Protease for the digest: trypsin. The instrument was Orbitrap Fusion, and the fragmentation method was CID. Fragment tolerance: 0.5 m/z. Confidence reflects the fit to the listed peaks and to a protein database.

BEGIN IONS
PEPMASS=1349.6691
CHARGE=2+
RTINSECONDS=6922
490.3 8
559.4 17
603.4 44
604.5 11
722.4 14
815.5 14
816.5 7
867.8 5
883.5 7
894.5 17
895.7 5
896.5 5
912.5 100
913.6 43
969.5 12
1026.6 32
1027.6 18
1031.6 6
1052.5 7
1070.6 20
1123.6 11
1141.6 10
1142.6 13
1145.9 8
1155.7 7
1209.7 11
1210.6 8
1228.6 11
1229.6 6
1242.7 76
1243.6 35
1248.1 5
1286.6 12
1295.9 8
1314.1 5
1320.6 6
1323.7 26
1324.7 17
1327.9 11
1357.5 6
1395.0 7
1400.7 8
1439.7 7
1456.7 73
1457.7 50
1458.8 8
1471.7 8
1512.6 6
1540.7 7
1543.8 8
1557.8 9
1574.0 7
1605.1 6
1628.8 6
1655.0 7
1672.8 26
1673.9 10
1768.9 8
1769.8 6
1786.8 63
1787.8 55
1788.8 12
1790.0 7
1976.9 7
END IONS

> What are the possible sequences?
#1 [TMT6plex]-SLEYC[Carbamidomethyl]STASIDSENPPDLNK[TMT6plex], probability 0.99

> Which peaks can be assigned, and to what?
490.3 -> y2; 559.4 -> b3; 603.4 -> y3; 604.5 -> y3 iso1; 722.4 -> b4; 815.5 -> y5; 816.5 -> y5 iso1; 894.5 -> y6-H2O; 895.7 -> y6-H2O iso1; 912.5 -> y6; 913.6 -> y6 iso1; 969.5 -> b6; 1026.6 -> y7; 1027.6 -> y7 iso1; 1052.5 -> b7-H2O; 1070.6 -> b7; 1123.6 -> b8-H2O; 1141.6 -> b8; 1155.7 -> y8; 1228.6 -> b9; 1229.6 -> b9 iso1; 1242.7 -> y9; 1243.6 -> y9 iso1; 1323.7 -> b10-H2O; 1324.7 -> b10-H2O iso1; 1439.7 -> b11-NH3; 1456.7 -> b11; 1457.7 -> b11 iso1; 1540.7 -> y12-NH3; 1543.8 -> b12; 1557.8 -> y12; 1628.8 -> y13; 1672.8 -> b13; 1673.9 -> b13 iso1; 1768.9 -> b14-H2O; 1786.8 -> b14; 1787.8 -> b14 iso1; 1976.9 -> y16

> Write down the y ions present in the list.
y2, y3, y5, y6, y7, y8, y9, y12, y13 and y16.

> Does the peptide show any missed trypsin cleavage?
Missed cleavages: none.